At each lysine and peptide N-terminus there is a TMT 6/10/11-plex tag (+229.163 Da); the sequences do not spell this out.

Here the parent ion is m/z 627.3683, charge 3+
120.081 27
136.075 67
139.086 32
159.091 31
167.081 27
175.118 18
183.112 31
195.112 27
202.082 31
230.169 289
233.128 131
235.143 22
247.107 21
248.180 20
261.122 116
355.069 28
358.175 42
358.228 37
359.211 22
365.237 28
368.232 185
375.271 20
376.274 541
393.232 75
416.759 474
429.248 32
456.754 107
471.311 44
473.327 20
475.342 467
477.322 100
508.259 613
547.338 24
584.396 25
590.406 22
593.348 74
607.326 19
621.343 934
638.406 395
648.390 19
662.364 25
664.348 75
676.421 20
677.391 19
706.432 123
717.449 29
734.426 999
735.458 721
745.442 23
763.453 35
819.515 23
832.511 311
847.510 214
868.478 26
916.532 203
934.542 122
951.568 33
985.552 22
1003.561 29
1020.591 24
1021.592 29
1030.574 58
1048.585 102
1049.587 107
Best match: YDLIISNPPYVK [0.99]
Chemical formula: C84[13C]8H144N16[15N]2O23
Monoisotopic mass: 1879.0861 Da
Error: -1.6 ppm
Share of listed intensity explained: 88%
Bonds covered: 11 of 11
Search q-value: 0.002
Residues the ladder does not order: none
Peak annotations: y1 376.274 | y2 475.342 | y3 638.406 | y4 735.458 | y4(2+) 368.232 | y5 832.511 | y5(2+) 416.759 | b1 393.232 | b2 508.259 | b3 621.343 | b4 734.426 | b5 847.510 | b6 934.542 | b7 1048.585 | y4-H2O 717.449 | b6-H2O 916.532 | b7-H2O 1030.574 | a1 365.237 | a3 593.348 | a4 706.432 | a5 819.515 | a7 1020.591 | int. PP 195.112 | int. SN 202.082 | int. PY-CO 233.128 | int. PY 261.122 | int. PPY 358.175 | imm Y 136.075 | cleaved tag 230.169 | a7 13C 1021.592 | b7 13C 1049.587

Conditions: The origin of the sample is Drosophila melanogaster. Sample conditions: run type: fraction series; strain: w1118; material: thorax (skeletal muscle), male; mixed conditions: age 1 week and 8 weeks; fraction: 4. Proteolytic enzyme: trypsin. Spectra from Orbitrap Fusion, fragmentation method HCD.